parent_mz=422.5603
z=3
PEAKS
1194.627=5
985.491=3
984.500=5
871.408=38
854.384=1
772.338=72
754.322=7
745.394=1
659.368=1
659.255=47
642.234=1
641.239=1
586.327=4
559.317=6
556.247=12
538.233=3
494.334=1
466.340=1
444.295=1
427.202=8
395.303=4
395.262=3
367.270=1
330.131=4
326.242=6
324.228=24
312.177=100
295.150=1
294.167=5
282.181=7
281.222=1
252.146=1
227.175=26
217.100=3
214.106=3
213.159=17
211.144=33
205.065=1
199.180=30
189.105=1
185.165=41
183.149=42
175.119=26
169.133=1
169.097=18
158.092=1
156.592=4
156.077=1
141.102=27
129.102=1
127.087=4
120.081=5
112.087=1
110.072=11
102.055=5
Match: APLLVLCEDHR
How sure: very high
Alternative assignments: none close
Modified residues: none
Chemical formula: C55H92N16O16S
Monoisotopic mass: 1264.6598 Da
Explained intensity: 95%
Bond coverage: 10 of 10
Source protein: Histone-lysine N-methyltransferase EHMT1 (EHMT1, Q9H9B1)
Residues: 569-579
Residues the ladder does not order: none
Peak labels:
ion	m/z
y1	175.119
y2	312.177
y2²⁺	156.592
y3	427.202
y3²⁺	214.106
y4	556.247
y5	659.255
y5²⁺	330.131
y6	772.338
y7	871.408
y8	984.500
y10	1194.627
b2	169.097
b3	282.181
b4	395.262
b5	494.334
y1-NH3	158.092
y2-H2O	294.167
y2-NH3	295.150
y4-H2O	538.233
y5-H2O	641.239
y5-NH3	642.234
y6-H2O	754.322
y7-NH3	854.384
a2	141.102
a4	367.270
a5	466.340
int(PL-CO)	183.149
int(LV-CO)	185.165
int(LC-CO)	189.105
int(LL-CO)	199.180
int(PL)	211.144
int(LV)	213.159
int(LC)	217.100
int(LL)	227.175
int(PLL)	324.228
int(LLV)	326.242
imm. E	102.055
imm. H	110.072
imm. R-NH3	112.087

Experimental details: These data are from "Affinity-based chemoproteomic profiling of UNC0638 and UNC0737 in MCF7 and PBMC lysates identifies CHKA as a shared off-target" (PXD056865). The sample was prepared from Homo sapiens. The sample: strain: MCF7; material: whole cell lysate; extract: affinity pull-down on immobilised UNC0965 (biotinylated UNC0638). Protein digestion was performed with trypsin. Note that the instrument was Q Exactive. Where isotope peaks gave a fragment's charge, it was converted to its singly charged m/z.